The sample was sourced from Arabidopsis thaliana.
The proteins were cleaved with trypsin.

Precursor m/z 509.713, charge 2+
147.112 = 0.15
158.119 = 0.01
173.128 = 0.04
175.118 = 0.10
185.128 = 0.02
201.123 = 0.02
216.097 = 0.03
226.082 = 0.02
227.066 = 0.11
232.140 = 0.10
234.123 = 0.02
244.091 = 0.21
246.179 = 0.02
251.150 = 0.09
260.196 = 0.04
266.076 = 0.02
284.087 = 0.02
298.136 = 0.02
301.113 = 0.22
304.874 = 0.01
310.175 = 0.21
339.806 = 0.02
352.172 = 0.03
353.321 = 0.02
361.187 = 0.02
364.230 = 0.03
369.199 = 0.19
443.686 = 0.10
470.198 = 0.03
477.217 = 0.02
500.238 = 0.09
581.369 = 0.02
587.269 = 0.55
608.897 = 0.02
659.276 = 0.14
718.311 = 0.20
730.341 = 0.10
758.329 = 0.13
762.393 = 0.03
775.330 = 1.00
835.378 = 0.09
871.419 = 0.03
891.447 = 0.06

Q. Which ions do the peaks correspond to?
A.
m/z 175.118: y1+ +R
m/z 232.140: y2+ +G
m/z 369.199: y3+ +H
m/z 500.238: y4+ +M
m/z 587.269: y5+ +S
m/z 718.311: y6+ +M
m/z 775.330: y7+ +G
m/z 244.091: b2+ +DQ
m/z 301.113: b3+ +G
m/z 352.172: y3-NH3+
m/z 443.686: y8-NH3++
m/z 226.082: b2-H2O+
m/z 227.066: b2-NH3+
m/z 284.087: b3-NH3+
m/z 216.097: a2+

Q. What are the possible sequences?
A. DQGMSMHGR [99%]

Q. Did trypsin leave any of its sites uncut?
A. It has none.